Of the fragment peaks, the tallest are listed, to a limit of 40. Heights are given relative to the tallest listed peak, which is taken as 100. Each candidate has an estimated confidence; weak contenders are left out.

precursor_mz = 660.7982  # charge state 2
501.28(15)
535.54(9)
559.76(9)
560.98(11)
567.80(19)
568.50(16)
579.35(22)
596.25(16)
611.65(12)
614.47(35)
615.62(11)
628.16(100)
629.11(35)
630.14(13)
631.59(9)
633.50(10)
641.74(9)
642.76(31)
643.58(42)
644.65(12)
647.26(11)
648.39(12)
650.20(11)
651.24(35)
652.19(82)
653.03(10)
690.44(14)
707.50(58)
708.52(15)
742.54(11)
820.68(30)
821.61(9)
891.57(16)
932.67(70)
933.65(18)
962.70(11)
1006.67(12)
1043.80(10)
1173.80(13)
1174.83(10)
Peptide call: DAQDAIQNM(+15.99)NGK (99%)
Modifications: oxidation on M9 | Elemental formula: C51H85N17O22S | Error: +3.2 ppm | Backbone bonds with an ion: 5 of 11 | Measured neutral mass: 1319.582 Da | Order not fixed by the main ion series: D1-Q3, N8-K12
Matched peaks: 501.28 = b5+; 579.35 = y5+; 614.47 = b6+; 615.62 = b6+ isotope; 652.19 = p-H2O++; 690.44 = y6-NH3+; 707.50 = y6+; 708.52 = y6+ isotope; 742.54 = b7+; 820.68 = y7+; 821.61 = y7+ isotope; 891.57 = y8+; 1006.67 = y9+

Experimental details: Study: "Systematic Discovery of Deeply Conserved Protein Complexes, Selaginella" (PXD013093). Taxon: Selaginella moellendorffii. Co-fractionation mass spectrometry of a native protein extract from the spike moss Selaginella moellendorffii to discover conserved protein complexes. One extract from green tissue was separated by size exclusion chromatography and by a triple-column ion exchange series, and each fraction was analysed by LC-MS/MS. The sample: run type: fraction series; material: green tissue; extract: native protein extract, size exclusion chromatography; fraction: SEC fraction 06. Proteins were subjected to digestion with trypsin. What were the spectra measured on? Orbitrap Fusion Lumos. Fragment m/z values are accurate only to about 0.5.